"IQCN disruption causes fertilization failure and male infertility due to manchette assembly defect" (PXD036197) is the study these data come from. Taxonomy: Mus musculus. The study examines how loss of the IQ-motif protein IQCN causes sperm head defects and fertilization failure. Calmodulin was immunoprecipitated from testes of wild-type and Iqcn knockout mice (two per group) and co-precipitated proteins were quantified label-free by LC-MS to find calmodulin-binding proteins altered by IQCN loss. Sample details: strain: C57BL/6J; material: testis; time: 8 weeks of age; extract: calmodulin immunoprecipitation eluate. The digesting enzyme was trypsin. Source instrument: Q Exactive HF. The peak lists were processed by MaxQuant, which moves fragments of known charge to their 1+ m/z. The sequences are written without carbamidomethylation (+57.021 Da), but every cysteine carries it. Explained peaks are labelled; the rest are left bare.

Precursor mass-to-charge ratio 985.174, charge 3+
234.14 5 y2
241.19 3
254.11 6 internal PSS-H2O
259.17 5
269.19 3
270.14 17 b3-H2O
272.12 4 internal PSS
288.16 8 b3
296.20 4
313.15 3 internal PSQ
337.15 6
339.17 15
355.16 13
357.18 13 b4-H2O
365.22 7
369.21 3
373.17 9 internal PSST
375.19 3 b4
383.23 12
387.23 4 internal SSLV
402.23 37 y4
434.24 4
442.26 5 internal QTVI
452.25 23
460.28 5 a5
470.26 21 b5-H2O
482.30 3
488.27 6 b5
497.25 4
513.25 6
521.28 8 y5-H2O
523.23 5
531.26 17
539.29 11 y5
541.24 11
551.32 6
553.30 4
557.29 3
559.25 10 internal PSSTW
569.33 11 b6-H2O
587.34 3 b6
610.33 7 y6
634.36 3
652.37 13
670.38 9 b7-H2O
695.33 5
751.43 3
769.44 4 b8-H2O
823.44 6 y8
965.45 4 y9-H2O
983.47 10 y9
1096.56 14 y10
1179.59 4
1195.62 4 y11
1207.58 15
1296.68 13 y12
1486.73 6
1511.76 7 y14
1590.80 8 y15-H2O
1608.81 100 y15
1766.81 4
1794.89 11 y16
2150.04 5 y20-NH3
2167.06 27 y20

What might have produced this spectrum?
SLSSLVTVPSSTWPSQTVICNVAHPASK 0.99